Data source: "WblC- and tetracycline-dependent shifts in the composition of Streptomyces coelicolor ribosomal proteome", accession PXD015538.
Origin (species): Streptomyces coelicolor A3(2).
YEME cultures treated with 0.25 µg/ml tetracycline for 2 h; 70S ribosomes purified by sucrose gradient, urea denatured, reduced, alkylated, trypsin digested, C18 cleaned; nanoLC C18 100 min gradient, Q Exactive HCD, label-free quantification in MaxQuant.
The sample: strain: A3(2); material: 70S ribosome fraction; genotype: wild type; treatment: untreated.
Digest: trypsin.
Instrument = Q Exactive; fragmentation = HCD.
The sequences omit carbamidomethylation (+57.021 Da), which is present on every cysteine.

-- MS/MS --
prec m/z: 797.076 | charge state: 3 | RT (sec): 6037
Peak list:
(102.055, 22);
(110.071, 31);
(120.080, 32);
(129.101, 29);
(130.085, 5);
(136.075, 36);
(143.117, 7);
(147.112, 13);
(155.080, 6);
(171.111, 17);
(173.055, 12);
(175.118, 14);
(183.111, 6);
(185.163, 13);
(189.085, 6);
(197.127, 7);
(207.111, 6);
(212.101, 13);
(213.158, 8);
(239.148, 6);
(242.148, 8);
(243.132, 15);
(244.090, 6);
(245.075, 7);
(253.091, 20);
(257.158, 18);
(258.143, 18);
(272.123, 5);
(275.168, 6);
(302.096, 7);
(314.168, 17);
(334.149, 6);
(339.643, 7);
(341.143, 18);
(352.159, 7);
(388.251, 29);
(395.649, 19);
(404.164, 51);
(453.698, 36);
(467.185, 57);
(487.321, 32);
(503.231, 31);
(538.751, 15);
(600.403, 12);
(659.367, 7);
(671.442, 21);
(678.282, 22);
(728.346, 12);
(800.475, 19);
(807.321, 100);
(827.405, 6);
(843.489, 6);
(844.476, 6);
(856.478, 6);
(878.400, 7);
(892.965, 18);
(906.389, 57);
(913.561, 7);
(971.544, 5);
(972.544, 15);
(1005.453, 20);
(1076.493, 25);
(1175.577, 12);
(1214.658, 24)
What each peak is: 102.06 imm. E | 110.07 imm. H | 129.10 y1-H2O | 130.09 y1-NH3 | 143.12 internal VA-CO | 147.11 y1 | 171.11 internal VA | 173.06 internal GD | 185.16 internal LV-CO | 212.10 internal PN | 213.16 internal LV | 242.15 internal LQ | 243.13 internal EI | 244.09 internal NE | 245.08 internal DE | 253.09 b2 | 257.16 y2-H2O | 258.14 y2-NH3 | 272.12 internal VGD | 275.17 y2 | 302.10 internal GDE | 314.17 internal IEA | 334.15 b3-H2O | 339.64 b6²⁺ | 341.14 internal PNE | 352.16 b3 | 388.25 y3 | 395.65 b7-NH3²⁺ | 404.16 b7²⁺ | 453.70 b8²⁺ | 467.19 b4 | 487.32 y4 | 503.23 b9²⁺ | 538.75 b10²⁺ | 600.40 y5 | 671.44 y6 | 678.28 b6 | 800.48 y7 | 807.32 b7 | 856.48 y16²⁺ | 878.40 a8 | 906.39 b8 | 913.56 y8 | 1005.45 b9 | 1076.49 b10 | 1214.66 y11
Likeliest peptide: HDVDPNEVVAVGDEIEALVLQK
Match confidence: confident, 99%
Modifications: none; Elemental formula: C104H169N27O37; Theoretical neutral mass: 2388.2173 Da; Explained intensity: 82%; Bonds covered: 17 of 21; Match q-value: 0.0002; Protein match: Small ribosomal subunit protein bS1 (rpsA, Q9S2K5); Position in protein: 75-96; Species: Streptomyces coelicolor; Measured neutral mass: 2388.206 Da; Order taken from the database: H1-D2, P5-N6, G12-E14